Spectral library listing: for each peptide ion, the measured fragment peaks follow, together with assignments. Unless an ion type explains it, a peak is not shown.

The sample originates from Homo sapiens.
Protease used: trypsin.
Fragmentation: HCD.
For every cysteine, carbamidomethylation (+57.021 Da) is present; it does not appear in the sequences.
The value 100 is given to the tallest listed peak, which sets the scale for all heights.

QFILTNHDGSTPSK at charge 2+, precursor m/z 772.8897
[110.072, 4] <Imm-H>
[120.082, 9] <Imm-F>
[129.103, 8] <y1-H2O>
[130.087, 7] <y1-NH3>
[147.113, 9] <y1>
[185.092, 4] <internal PS>
[234.146, 13] <y2>
[248.140, 66] <a2>
[258.124, 36] <b2-H2O>
[261.160, 6] <internal FI>
[276.134, 61] <b2>
[313.187, 7] <y3-H2O>
[331.198, 86] <y3>
[371.206, 13] <b3-H2O>
[372.193, 25] <b3-NH3>
[389.218, 53] <b3>
[522.238, 7] <y10^2+>
[576.300, 29] <y6>
[691.331, 31] <y7>
[763.886, 43] <p-H2O^2+>
[764.376, 100] <p-NH3^2+>
[828.384, 25] <y8>
[942.432, 32] <y9>
[952.453, 7] <b8-NH3>
[1043.471, 60] <y10>
[1156.557, 45] <y11>
[1269.639, 28] <y12>
Conf.: near certain

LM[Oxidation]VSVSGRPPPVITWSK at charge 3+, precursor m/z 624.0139
[129.102, 48] <y1-H2O>
[130.086, 25] <y1-NH3>
[147.113, 43] <y1>
[159.091, 89] <Imm-W>
[159.112, 13] <internal VS-CO>
[187.107, 15] <internal VS>
[197.128, 42] <b2-CH4SO>
[215.138, 16] <internal IT>
[216.134, 20] <y2-H2O>
[219.116, 25] <internal M[Oxidation]V-CO>
[234.144, 87] <y2>
[247.111, 11] <internal M[Oxidation]V>
[260.139, 8] <internal TW-CO>
[261.126, 100] <b2>
[288.134, 9] <internal TW>
[296.196, 14] <b3-CH4SO>
[360.194, 14] <b3>
[420.223, 41] <y3>
[521.270, 38] <y4>
[602.679, 14] <p-CH4SO^3+>
[634.355, 12] <y5>
[662.871, 20] <y12^2+>
[712.405, 20] <y13^2+>
[755.921, 67] <y14^2+>
[805.455, 70] <y15^2+>
[927.527, 9] <y8>
[976.556, 16] <b10-CH4SO>
[1024.580, 30] <y9>
[1073.609, 10] <b11-CH4SO>
[1172.675, 14] <b12-CH4SO>
Conf.: near certain

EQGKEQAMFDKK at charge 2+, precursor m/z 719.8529
[120.081, 7] <Imm-F>
[129.102, 100] <y1-H2O>
[130.086, 13] <y1-NH3>
[147.113, 22] <y1>
[186.124, 34] <internal GK>
[240.098, 27] <b2-H2O>
[241.082, 10] <b2-NH3>
[244.129, 15] <internal DK>
[257.197, 9] <y2-H2O>
[258.108, 15] <b2>
[275.208, 60] <y2>
[329.144, 8] <internal EQA>
[390.235, 21] <y3>
[391.198, 7] <internal FDK>
[537.303, 22] <y4>
[554.256, 21] <b5-H2O>
[572.267, 8] <b5>
[591.302, 9] <y10^2+>
[646.822, 10] <y11-NH3^2+>
[668.343, 15] <y5>
[682.315, 9] <b6-H2O>
[710.847, 29] <p-H2O^2+>
[739.381, 19] <y6>
[753.350, 8] <b7-H2O>
[867.439, 13] <y7>
[978.472, 9] <y8-H2O>
[996.481, 26] <y8>
[1124.575, 9] <y9>
[1146.489, 12] <b10-H2O>
[1164.492, 7] <b10>
[1181.597, 34] <y10>
Conf.: near certain

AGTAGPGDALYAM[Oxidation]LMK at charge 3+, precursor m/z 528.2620
[129.103, 28] <y1-H2O>
[130.087, 15] <y1-NH3>
[136.077, 100] <Imm-Y>
[147.114, 26] <y1>
[155.082, 6] <internal GP>
[173.093, 5] <internal TA>
[207.114, 15] <internal YA-CO>
[212.104, 18] <b3-H2O>
[230.116, 8] <b3>
[235.111, 5] <internal YA>
[270.110, 18] <internal PGD>
[278.156, 8] <y2>
[283.141, 9] <b4-H2O>
[327.133, 20] <internal GPGD>
[332.165, 7] <internal AM[Oxidation]L>
[340.163, 15] <b5-H2O>
[341.146, 6] <internal PGDA>
[386.690, 6] <y6^2+>
[391.238, 9] <y3>
[454.233, 23] <internal PGDAL>
[474.280, 8] <y4-CH4SO>
[494.245, 6] <b7-H2O>
[538.277, 20] <y4>
[545.313, 39] <y5-CH4SO>
[627.275, 16] <b8>
[680.299, 59] <b9-H2O>
[698.312, 21] <b9>
[708.380, 66] <y6-CH4SO>
[772.378, 95] <y6>
[793.386, 22] <b10-H2O>
[811.401, 5] <b10>
[821.461, 7] <y7-CH4SO>
[885.455, 24] <y7>
Conf.: very likely
Not ruled out: AGTAGPGDALYAMLM[Oxidation]K (long shot)

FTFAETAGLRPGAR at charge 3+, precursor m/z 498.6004
[102.055, 2] <Imm-E>
[112.087, 2] <Imm-R-NH3>
[120.081, 100] <Imm-F>
[145.097, 2] <internal TA-CO>
[158.094, 3] <y1-NH3>
[173.092, 5] <internal TA>
[175.119, 15] <y1>
[191.118, 9] <internal FA-CO>
[201.087, 5] <internal AE>
[219.112, 7] <internal FA>
[221.128, 32] <a2>
[231.114, 10] <b2-H2O>
[249.123, 10] <b2>
[284.122, 2] <internal AET-H2O>
[302.132, 2] <internal AET>
[320.161, 2] <internal TFA>
[348.156, 2] <internal FAE>
[363.723, 2] <y7^2+>
[378.179, 2] <b3-H2O>
[383.202, 4] <y4-NH3>
[399.239, 4] <y8^2+>
[400.230, 17] <y4>
[449.764, 17] <y9^2+>
[505.279, 2] <y10-H2O^2+>
[514.286, 13] <y10^2+>
[539.303, 4] <y5-NH3>
[540.801, 2] <y11-H2O^2+>
[549.804, 34] <y11^2+>
[614.333, 2] <y12-H2O^2+>
[623.337, 44] <y12^2+>
[652.386, 2] <y6-NH3>
[673.861, 13] <y13^2+>
[709.409, 11] <y7-NH3>
[780.448, 8] <y8-NH3>
[881.493, 7] <y9-NH3>
[1081.571, 3] <y11-NH3>
Conf.: near certain